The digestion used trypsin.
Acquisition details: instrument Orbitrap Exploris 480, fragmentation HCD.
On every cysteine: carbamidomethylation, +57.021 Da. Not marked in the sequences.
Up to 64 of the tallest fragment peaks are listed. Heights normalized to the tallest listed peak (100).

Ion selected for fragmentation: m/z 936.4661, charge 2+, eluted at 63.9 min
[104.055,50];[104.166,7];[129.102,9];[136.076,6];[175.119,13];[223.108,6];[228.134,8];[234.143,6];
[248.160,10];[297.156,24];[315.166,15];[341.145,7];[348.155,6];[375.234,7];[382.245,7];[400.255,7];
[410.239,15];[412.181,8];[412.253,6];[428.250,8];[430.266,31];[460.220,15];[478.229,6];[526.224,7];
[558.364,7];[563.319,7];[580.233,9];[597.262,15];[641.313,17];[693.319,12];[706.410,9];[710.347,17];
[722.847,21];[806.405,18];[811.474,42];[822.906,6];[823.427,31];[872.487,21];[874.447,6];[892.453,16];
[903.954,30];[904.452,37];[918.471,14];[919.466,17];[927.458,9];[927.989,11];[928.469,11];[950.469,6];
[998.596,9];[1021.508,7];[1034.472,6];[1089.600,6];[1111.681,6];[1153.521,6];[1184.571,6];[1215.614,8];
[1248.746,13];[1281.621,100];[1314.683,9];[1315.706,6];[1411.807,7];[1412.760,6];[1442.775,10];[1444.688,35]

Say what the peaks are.
- 129.102: y1-H2O
- 136.076: imm(Y)
- 228.134: b3
- 248.160: y2
- 297.156: b4-H2O
- 315.166: b4
- 400.255: a5
- 410.239: b5-H2O
- 428.250: b5
- 641.313: y11^2
- 722.847: y12^2
- 822.906: y14^2
- 904.452: b9-H2O
- 927.458: precursor-H2O^2
- 950.469: y8
- 1021.508: y9
- 1184.571: y10
- 1281.621: y11
- 1444.688: y12

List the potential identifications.
GGISIYPYANYGRPDTK, near certain

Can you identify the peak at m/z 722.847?
m/z 722.847 is identified as y12^2, representing the last 12 residues (YPYANYGRPDTK), charge 2+.

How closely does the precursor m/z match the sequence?
The m/z calculates to 936.4680, so the error is -2.0 ppm.